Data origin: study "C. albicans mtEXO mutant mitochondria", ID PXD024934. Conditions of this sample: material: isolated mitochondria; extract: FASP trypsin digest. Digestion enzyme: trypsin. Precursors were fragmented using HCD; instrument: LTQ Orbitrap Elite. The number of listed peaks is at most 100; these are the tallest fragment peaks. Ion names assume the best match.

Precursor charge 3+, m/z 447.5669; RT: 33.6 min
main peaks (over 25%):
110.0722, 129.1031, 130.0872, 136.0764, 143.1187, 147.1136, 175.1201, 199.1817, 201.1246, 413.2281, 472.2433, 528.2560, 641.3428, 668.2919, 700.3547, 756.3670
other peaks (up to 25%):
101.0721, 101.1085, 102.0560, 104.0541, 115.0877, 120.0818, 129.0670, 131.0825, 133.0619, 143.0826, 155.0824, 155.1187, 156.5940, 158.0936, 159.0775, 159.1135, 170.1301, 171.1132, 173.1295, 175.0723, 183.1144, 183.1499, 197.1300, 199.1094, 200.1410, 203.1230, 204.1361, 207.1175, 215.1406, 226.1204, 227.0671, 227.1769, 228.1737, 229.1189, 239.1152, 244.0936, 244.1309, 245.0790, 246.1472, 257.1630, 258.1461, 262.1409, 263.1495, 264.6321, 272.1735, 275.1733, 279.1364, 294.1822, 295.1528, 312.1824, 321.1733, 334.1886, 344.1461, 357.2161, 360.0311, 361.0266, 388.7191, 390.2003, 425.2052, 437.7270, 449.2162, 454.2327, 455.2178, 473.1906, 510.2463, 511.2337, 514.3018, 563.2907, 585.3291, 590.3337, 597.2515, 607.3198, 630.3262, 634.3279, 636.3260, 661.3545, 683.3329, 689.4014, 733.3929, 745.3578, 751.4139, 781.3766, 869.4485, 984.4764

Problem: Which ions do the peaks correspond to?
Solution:
y1 +R	175.12
y2 +H	312.18
y2^2+	156.59
y3 +T	413.23
y3^2+	207.12
y4 +D	528.26
y4^2+	264.63
y5 +I	641.34
y5^2+	321.17
y6 +D	756.37
y7 +I	869.45
y8 +D	984.48
b2 +KV	228.17
b3 +E	357.22
b4 +D	472.24
b5 +I	585.33
b6 +D	700.35
y1-NH3	158.09
y2-NH3	295.15
y4-H2O	510.25
y4-NH3	511.23
b4-H2O	454.23
b4-NH3	455.22
b6-NH3	683.33
a1	101.11
int. VED	344.15
int. EDID	473.19
immonium E	102.06
immonium H	110.07

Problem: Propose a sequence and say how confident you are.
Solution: KVEDIDIDTHR
Certainty: 99%
Lower-ranked matches: none
Further peaks fit a co-eluting peptide: ILAGDYDK/2 at m/z 447.73, with y1 147.11, b2 227.18, y2 262.14, y3 425.21, y5 597.25, y6 668.29, y7 781.38